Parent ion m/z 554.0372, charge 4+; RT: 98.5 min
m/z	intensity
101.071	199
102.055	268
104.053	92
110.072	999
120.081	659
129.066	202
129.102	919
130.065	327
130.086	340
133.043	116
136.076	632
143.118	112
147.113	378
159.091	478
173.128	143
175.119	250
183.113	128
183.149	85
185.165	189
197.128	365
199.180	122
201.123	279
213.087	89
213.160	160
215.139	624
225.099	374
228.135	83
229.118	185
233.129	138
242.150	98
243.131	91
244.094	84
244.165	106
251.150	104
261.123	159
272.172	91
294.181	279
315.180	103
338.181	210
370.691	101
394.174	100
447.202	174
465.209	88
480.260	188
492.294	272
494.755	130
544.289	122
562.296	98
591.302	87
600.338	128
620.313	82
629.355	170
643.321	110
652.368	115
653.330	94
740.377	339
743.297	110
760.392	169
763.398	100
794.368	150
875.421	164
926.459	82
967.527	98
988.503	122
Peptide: EIISHISQHGGKWPYWFK
Est. probability: 90%
Modified residues: none | Intensity explained: 64% | Protein match: Structural maintenance of chromosomes flexible hinge domain-containing protein 1 (SMCHD1, A6NHR9) | Neutral mass: 2212.120 Da
Peak assignments:
101.071	199	imm(Q)
102.055	268	a1
104.053	92	?
110.072	999	imm(H)
120.081	659	imm(F)
129.066	202	?
129.102	919	y1-H2O
130.065	327	?
130.086	340	y1-NH3
133.043	116	?
136.076	632	imm(Y)
143.118	112	?
147.113	378	y1
159.091	478	imm(W)
173.128	143	internal IS-CO
175.119	250	?
183.113	128	internal IS-H2O
183.149	85	?
185.165	189	?
197.128	365	?
199.180	122	?
201.123	279	internal IS
213.087	89	?
213.160	160	?
215.139	624	a2
225.099	374	internal SH
228.135	83	?
229.118	185	?
233.129	138	internal PY-CO
242.150	98	?
243.131	91	b2
244.094	84	?
244.165	106	?
251.150	104	internal HI
261.123	159	internal PY
272.172	91	?
294.181	279	y2
315.180	103	internal KW
338.181	210	internal ISH
370.691	101	y5++
394.174	100	?
447.202	174	internal WPY
465.209	88	?
480.260	188	y3
492.294	272	?
494.755	130	?
544.289	122	?
562.296	98	b5-H2O
591.302	87	?
600.338	128	?
620.313	82	?
629.355	170	?
643.321	110	y4
652.368	115	?
653.330	94	y10++
740.377	339	y5
743.297	110	?
760.392	169	?
763.398	100	?
794.368	150	?
875.421	164	?
926.459	82	y6
967.527	98	?
988.503	122	?

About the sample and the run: Sample source (organism): Homo sapiens. The sample: material: peripheral blood mononuclear cells; treatment: untreated control; extract: nuclear proteins; method: Q Exactive LC-MS/MS. Proteins were digested with trypsin. Ion dissociation was performed by HCD.